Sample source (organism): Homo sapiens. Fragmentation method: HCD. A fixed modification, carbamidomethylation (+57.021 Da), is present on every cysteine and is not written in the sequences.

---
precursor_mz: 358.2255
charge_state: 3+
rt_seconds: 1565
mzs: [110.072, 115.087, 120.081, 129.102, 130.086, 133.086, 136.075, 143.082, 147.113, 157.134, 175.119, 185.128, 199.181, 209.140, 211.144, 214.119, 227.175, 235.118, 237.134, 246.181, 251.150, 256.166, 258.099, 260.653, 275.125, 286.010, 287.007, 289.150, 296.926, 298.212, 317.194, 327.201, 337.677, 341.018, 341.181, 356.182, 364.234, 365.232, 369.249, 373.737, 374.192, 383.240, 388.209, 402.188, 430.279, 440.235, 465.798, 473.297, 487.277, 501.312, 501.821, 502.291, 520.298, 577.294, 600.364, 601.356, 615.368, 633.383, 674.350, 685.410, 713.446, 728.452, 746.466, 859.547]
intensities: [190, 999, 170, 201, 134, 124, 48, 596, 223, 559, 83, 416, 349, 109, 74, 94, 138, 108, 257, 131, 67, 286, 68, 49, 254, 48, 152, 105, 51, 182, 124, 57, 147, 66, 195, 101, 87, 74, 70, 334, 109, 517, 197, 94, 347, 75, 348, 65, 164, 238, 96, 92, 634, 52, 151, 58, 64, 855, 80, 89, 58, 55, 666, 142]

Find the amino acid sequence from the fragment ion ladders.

The precursor at m/z 358.2255 with charge 3+ has a neutral mass of 1071.655 Da.

y ions, from the C-terminus, starting at water plus a proton (19.018):
y1 147.113: +128.095 = K
y2 246.181: +99.068 = V
y3 383.240: +137.059 = H
y4 520.298: +137.058 = H
y5 633.383: +113.085 = L/I
y6 746.466: +113.083 = L/I
y7 859.547: +113.081 = L/I
From: last y ion; to: whole peptide (MH+); difference: 213.11 = a mass that would fit G + R, or N + V

b ions, from the N-terminus, starting at a proton (1.007):
b2 143.082: +142.075 = possibly A + A
b3 214.119: +71.037 = A
b4 327.201: +113.082 = L/I

From these steps alone: (142.075 Da)ALLLHHVK. Leu and Ile weigh the same, so both are written L.

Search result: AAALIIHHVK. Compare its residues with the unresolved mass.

The gap of 142.075 is AA, calculated 142.074.
The peptide's calculated mass is 1071.655 Da.

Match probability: 99%
Fragment assignments:
110.072	imm H
115.087	a_2
129.102	y_1-18
130.086	y_1-17
143.082	b_2
147.113	y_1
157.134	internal-AL-28
185.128	internal-AL
199.181	internal-LI-28
209.140	internal-HV-28
214.119	b_3
227.175	internal-LI
237.134	internal-HV
246.181	y_2
251.150	internal-IH
256.166	internal-AAL
260.653	y_4^2+
275.125	internal-HH
298.212	internal-ALI
317.194	y_5^2+
327.201	b_4
364.234	internal-IIH
369.249	internal-AALI
373.737	y_6^2+
374.192	internal-HHV
383.240	y_3
388.209	internal-IHH
430.279	y_7^2+
465.798	y_8^2+
487.277	internal-IHHV
501.312	y_9^2+
502.291	y_4-18
520.298	y_4
633.383	y_5
746.466	y_6
859.547	y_7